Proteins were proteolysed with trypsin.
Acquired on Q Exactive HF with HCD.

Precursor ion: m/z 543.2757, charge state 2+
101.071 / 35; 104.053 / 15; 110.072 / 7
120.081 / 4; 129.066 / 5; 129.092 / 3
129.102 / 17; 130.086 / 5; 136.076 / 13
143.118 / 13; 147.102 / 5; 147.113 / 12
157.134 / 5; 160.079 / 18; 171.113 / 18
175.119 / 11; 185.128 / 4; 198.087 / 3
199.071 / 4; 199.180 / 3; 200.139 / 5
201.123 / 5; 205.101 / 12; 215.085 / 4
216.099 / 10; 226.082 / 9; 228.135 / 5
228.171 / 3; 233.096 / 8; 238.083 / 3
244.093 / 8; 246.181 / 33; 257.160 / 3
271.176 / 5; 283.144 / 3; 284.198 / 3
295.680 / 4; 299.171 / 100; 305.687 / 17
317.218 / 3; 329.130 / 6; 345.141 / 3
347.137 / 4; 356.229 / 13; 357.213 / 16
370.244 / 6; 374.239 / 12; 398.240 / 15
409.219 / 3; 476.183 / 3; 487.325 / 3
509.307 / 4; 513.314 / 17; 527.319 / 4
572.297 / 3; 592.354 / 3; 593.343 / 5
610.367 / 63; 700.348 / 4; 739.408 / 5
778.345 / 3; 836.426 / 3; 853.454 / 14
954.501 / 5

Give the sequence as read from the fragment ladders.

Neutral mass 1084.537 Da (precursor m/z 543.2757, 2+).

Starting from water plus a proton (19.018), the y series reads from the C-terminus:
y1 175.119: +156.101 = R
y? 513.314: +338.195 = residues left unassigned
y? 610.367: +97.053 = P
y? 739.408: +129.041 = E
y? 853.454: +114.046 = N
y? 954.501: +101.047 = T
Step from the final y ion to the whole peptide (MH+): 131.04 = M

We read the b series from the N-terminus, starting from a proton (1.007):
b2 233.096: +232.089 = possibly M + T (order not shown)
b3 347.137: +114.041 = N
b4 476.183: +129.046 = E

Combined: MTNEP[338.195 Da]R. These steps give only the mass of each gap.

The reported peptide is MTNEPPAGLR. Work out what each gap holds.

338.195: PAGL, 338.195 by calculation
The whole peptide comes to 1084.534 Da, against 1084.537 measured.

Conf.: very strong
Assignments: M immonium (104.053), y1 (175.119), a2 (205.101), b2-H2O (215.085), b2 (233.096), y5²⁺ (257.160), y2-NH3 (271.176), y6²⁺ (305.687), b3-H2O (329.130), int TNE (345.141), b3 (347.137), b4 (476.183), y5 (513.314), y6-NH3 (593.343), y6 (610.367), y7 (739.408), y8-NH3 (836.426), y8 (853.454), y9 (954.501)